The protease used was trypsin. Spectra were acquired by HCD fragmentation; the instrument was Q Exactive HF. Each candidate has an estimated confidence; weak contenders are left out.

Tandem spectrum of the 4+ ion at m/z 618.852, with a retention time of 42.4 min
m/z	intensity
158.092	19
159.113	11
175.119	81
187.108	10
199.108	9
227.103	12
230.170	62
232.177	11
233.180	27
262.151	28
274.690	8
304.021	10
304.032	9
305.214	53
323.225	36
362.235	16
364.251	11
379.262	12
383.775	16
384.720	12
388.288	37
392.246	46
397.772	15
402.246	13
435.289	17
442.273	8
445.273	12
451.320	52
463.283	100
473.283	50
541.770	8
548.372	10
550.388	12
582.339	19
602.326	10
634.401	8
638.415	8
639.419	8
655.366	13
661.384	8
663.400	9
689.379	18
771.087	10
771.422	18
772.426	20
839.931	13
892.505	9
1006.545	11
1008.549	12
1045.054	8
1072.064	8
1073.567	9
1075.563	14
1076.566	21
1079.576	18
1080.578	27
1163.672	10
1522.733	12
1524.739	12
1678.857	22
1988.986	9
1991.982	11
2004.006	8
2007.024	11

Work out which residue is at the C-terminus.
Arginine, i.e. R.

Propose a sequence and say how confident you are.
[+304.2071]-GK[+304.2071]PSSEDEK[+304.2071]EAGGLR
ID confidence: very high, 99%

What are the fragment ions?
175.119 -> y1, 305.214 -> tag ion, 473.283 -> y5, 1678.857 -> y13, 158.092 -> y1-NH3, 582.339 -> y8++, 362.235 -> b1, 397.772 -> b2++, 655.366 -> b7++, 402.246 -> y4, 839.931 -> y13++, 1163.672 -> y8, 602.326 -> y6

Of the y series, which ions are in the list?
y1, y4, y5, y6, y8 and y13.

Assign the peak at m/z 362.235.
It is b1 at m/z 362.235: the first residue (G), charge 1+.